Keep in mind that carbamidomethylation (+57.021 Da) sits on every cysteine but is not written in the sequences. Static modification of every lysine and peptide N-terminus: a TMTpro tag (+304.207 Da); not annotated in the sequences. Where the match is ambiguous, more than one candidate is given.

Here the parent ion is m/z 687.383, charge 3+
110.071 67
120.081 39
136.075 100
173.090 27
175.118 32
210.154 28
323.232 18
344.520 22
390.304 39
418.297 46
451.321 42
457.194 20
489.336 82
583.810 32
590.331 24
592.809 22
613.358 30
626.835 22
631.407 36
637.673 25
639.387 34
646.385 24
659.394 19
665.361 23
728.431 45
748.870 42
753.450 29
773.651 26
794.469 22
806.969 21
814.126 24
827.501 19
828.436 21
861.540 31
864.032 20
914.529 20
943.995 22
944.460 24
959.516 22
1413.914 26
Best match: IFYVSHDSQDLK
Certainty: secure
Mods: only the fixed ones
Calculated monoisotopic mass: 2059.1235 Da
Matched intensity: 39%
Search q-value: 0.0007
Protein: Carboxyl-terminal PDZ ligand of neuronal nitric oxide synthase protein (NOS1AP, O75052)
Position in protein: 116-127
Ion assignments:
m/z 136.075: imm(Y)
m/z 110.071: imm(H)
m/z 418.297: b1
m/z 728.431: b3
m/z 748.870: b10^2
m/z 451.321: y1
m/z 120.081: imm(F)
m/z 390.304: a1
m/z 583.810: b7^2
m/z 914.529: b5
m/z 827.501: b4

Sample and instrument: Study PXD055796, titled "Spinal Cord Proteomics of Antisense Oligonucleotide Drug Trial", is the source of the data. Material from Homo sapiens was analysed. Conditions of this sample: run type: fraction series; material: spinal cord tissue; extract: high-pH reversed-phase peptide fraction; fraction: 06. The digest was prepared with trypsin. Acquisition details: instrument Orbitrap Astral, fragmentation HCD.